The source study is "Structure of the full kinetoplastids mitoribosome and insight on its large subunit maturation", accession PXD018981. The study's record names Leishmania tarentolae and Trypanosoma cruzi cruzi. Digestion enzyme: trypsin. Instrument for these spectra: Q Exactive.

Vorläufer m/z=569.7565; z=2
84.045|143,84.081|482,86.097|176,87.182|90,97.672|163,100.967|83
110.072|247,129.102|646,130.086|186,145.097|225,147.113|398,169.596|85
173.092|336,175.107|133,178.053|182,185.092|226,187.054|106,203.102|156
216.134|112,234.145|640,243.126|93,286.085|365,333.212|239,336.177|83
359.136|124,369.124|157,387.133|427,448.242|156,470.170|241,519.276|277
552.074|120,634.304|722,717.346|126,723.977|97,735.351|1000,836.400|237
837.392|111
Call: C[Carbamidomethyl]AATTDADVSK 99%
Modified residues: carbamidomethylation on C1
Elemental formula: C44H75N13O20S
Calculated mass: 1137.4972 Da
Precursor mass error: +1.1 ppm
Explained intensity: 67%
Backbone bonds with an ion: 8 of 10
Protein match: Dihydrolipoyl dehydrogenase (LtaPh_3235200, A0A640KRD1)
Protein's organism: Leishmania tarentolae
Assignments: 84.081 (immonium K-NH3) | 129.102 (y1-H2O) | 130.086 (y1-NH3) | 145.097 (internal AT-CO) | 147.113 (y1) | 173.092 (internal AT) | 175.107 (internal TT-CO) | 185.092 (internal TT-H2O) | 203.102 (internal TT) | 216.134 (y2-H2O) | 234.145 (y2) | 333.212 (y3) | 448.242 (y4) | 519.276 (y5) | 634.304 (y6) | 717.346 (y7-H2O) | 735.351 (y7) | 836.400 (y8)